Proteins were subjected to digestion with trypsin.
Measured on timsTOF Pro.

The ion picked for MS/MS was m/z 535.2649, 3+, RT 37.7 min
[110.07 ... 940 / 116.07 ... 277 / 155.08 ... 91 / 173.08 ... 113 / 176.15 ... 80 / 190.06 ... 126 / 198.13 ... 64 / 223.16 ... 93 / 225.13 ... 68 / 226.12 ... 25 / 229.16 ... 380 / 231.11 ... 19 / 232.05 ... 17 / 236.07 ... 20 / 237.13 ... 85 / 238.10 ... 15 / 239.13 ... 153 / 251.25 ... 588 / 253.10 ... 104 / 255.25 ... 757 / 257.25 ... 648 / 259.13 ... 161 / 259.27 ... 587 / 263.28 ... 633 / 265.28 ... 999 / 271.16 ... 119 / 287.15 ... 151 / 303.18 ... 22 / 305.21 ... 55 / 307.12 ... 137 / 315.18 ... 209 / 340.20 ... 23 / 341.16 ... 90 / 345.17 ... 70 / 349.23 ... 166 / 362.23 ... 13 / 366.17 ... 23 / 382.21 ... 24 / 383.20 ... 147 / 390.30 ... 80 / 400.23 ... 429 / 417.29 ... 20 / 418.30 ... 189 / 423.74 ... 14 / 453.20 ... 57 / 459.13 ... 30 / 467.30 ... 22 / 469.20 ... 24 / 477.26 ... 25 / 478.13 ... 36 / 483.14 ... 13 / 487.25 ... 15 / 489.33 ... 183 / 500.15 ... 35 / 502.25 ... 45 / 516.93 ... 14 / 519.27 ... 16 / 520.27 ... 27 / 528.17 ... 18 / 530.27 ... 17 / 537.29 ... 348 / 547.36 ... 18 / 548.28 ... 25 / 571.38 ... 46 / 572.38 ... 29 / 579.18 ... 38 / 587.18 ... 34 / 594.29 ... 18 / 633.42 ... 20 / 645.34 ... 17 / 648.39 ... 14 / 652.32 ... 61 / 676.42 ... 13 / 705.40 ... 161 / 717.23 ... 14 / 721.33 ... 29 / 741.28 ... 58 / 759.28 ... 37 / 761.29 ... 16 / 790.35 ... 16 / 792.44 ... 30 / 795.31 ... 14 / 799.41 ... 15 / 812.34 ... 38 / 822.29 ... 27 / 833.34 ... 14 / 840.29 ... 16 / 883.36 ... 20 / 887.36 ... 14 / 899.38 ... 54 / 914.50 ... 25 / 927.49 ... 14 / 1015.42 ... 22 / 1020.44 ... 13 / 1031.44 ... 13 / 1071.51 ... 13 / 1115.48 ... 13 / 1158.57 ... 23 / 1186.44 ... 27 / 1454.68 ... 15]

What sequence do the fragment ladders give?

For the precursor at m/z 535.2649 in charge state 3+, the neutral mass is 1602.773 Da.

The y series goes from the C-terminus, and its starting value is water plus a proton (19.018):
y2 303.18: +284.16 = possibly Q + R
y3 400.23: +97.05 = P
y4 537.29: +137.06 = H
y5 652.32: +115.03 = D
y6 812.34: +160.02 = C(+57.02)
y7 899.38: +87.04 = S
Delta mass, final y ion to intact peptide (MH+): 704.40 = residues left unassigned

Take a proton (1.007) as the start and read the b series from the N-terminus:
b1 418.30: +417.29 = L/I with the terminal +304.21
b2 489.33: +71.03 = A
b4 705.40: +216.07 = possibly D + T, or E + S
b5 792.44: +87.04 = S

Partial sequence: [TMTpro]-LA<gap 216.07>SC[Carbamidomethyl]DHP<gap 284.16>. L stands for leucine or isoleucine, which have the same mass.

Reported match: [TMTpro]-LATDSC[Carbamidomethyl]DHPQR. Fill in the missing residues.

216.07: TD, 216.075 by calculation
284.16: QR, 284.160 by calculation
Whole peptide: calculated 1602.774 Da, measured 1602.773.

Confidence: 0.99
Matched peaks: y2 at 303.18, y3 at 400.23, y4 at 537.29, y5 at 652.32, y6 at 812.34, y7 at 899.38, b1 at 418.30, b2 at 489.33, b4 at 705.40, b5 at 792.44, y3-NH3 at 383.20, y4-NH3 at 520.27, y6-NH3 at 795.31, b3-H2O at 572.38, a1 at 390.30, int(DSC[Carbamidomethyl]D) at 478.13, int(SC[Carbamidomethyl]DH) at 500.15, H immonium at 110.07